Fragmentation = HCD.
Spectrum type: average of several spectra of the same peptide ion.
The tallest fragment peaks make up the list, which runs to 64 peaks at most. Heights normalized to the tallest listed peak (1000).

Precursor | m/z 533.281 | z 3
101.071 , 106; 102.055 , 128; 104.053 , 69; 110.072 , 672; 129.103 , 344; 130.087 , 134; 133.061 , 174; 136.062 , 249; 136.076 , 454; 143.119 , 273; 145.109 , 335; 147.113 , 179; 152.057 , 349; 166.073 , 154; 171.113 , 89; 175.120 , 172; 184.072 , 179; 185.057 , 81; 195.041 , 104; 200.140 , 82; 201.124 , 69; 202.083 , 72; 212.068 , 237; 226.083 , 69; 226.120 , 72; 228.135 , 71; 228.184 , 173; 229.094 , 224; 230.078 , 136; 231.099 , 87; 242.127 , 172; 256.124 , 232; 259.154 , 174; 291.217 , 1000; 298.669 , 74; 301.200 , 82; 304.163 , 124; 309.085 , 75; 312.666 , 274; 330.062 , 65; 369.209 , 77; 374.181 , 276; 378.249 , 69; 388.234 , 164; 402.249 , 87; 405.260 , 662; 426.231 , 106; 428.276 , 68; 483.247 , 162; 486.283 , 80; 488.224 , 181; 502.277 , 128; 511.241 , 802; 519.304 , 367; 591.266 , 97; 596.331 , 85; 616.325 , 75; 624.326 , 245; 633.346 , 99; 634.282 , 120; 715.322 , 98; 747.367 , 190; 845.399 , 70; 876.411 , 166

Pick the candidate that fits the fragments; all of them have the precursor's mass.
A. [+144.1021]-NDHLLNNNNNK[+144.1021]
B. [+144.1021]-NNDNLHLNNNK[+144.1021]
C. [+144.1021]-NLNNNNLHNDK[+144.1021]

Option: A; peptide: [+144.1021]-NDHLLNNNNNK[+144.1021].

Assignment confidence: 99%
Ions assigned:
291.217 y1
511.241 b3
110.072 Imm-H
405.260 y2
519.304 y3
145.109 cleaved tag
374.181 b2
312.666 b4 2+
624.326 b4
256.124 b3 2+
229.094 int NN
259.154 b1
388.234 y2-NH3
502.277 y3-NH3
426.231 b6 2+
633.346 y4
596.331 a4
200.140 int LN-CO
369.209 b5 2+
616.325 y4-NH3
228.135 int LN